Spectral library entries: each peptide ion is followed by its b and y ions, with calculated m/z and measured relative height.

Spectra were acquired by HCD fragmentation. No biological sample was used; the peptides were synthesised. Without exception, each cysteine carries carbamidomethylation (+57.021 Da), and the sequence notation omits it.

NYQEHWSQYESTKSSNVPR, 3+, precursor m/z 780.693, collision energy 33
[
• m/z: 175.119 int: 100 assignment: y1
• m/z: 272.172 int: 180 assignment: y2
• m/z: 278.114 int: 150 assignment: b2
• m/z: 371.240 int: 40 assignment: y3
• m/z: 394.225 int: 110 assignment: y7++
• m/z: 406.172 int: 200 assignment: b3
• m/z: 444.749 int: 40 assignment: y8++
• m/z: 485.283 int: 80 assignment: y4
• m/z: 488.265 int: 160 assignment: y9++
• m/z: 535.215 int: 50 assignment: b4
• m/z: 537.225 int: 30 assignment: b8++
• m/z: 552.786 int: 90 assignment: y10++
• m/z: 572.315 int: 250 assignment: y5
• m/z: 634.318 int: 160 assignment: y11++
• m/z: 659.347 int: 999 assignment: y6
• m/z: 672.274 int: 170 assignment: b5
• m/z: 741.863 int: 320 assignment: y13++
• m/z: 787.442 int: 300 assignment: y7
• m/z: 834.902 int: 340 assignment: y14++
• m/z: 858.353 int: 150 assignment: b6
• m/z: 888.490 int: 220 assignment: y8
• m/z: 903.432 int: 330 assignment: y15++
• m/z: 945.385 int: 80 assignment: b7
• m/z: 967.953 int: 220 assignment: y16++
• m/z: 975.522 int: 460 assignment: y9
• m/z: 1031.983 int: 130 assignment: y17++
• m/z: 1073.443 int: 200 assignment: b8
• m/z: 1104.564 int: 210 assignment: y10
• m/z: 1236.507 int: 100 assignment: b9
• m/z: 1267.628 int: 110 assignment: y11
• m/z: 1365.549 int: 50 assignment: b10
• m/z: 1482.718 int: 80 assignment: y13
]

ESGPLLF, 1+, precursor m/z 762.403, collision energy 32
[
• m/z: 166.086 int: 330 assignment: y1
• m/z: 274.103 int: 569 assignment: b3
• m/z: 279.170 int: 470 assignment: y2
• m/z: 371.156 int: 999 assignment: b4
• m/z: 484.240 int: 759 assignment: b5
• m/z: 489.307 int: 559 assignment: y4
• m/z: 597.324 int: 120 assignment: b6
]

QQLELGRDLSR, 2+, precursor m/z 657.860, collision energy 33
[
• m/z: 175.119 int: 881 assignment: y1
• m/z: 257.124 int: 247 assignment: b2
• m/z: 262.151 int: 107 assignment: y2
• m/z: 352.196 int: 118 assignment: y6++
• m/z: 370.208 int: 54 assignment: b3
• m/z: 375.235 int: 999 assignment: y3
• m/z: 408.738 int: 354 assignment: y7++
• m/z: 473.259 int: 64 assignment: y8++
• m/z: 490.262 int: 140 assignment: y4
• m/z: 499.251 int: 54 assignment: b4
• m/z: 529.801 int: 97 assignment: y9++
• m/z: 570.804 int: 75 assignment: b10++
• m/z: 593.831 int: 129 assignment: y10++
• m/z: 703.385 int: 43 assignment: y6
• m/z: 816.469 int: 64 assignment: y7
• m/z: 825.458 int: 64 assignment: b7
• m/z: 940.485 int: 601 assignment: b8
• m/z: 945.511 int: 43 assignment: y8
• m/z: 1140.601 int: 193 assignment: b10
]

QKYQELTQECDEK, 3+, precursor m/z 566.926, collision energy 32
[
• m/z: 147.113 int: 140 assignment: y1
• m/z: 276.155 int: 370 assignment: y2
• m/z: 339.166 int: 40 assignment: b5++
• m/z: 391.182 int: 140 assignment: y3
• m/z: 395.708 int: 20 assignment: b6++
• m/z: 420.224 int: 70 assignment: b3
• m/z: 455.185 int: 80 assignment: y7++
• m/z: 548.283 int: 50 assignment: b4
• m/z: 551.213 int: 440 assignment: y4
• m/z: 677.325 int: 170 assignment: b5
• m/z: 680.256 int: 769 assignment: y5
• m/z: 785.856 int: 20 assignment: y12++
• m/z: 808.314 int: 589 assignment: y6
• m/z: 909.362 int: 999 assignment: y7
• m/z: 1022.446 int: 90 assignment: y8
• m/z: 1151.489 int: 60 assignment: y9
]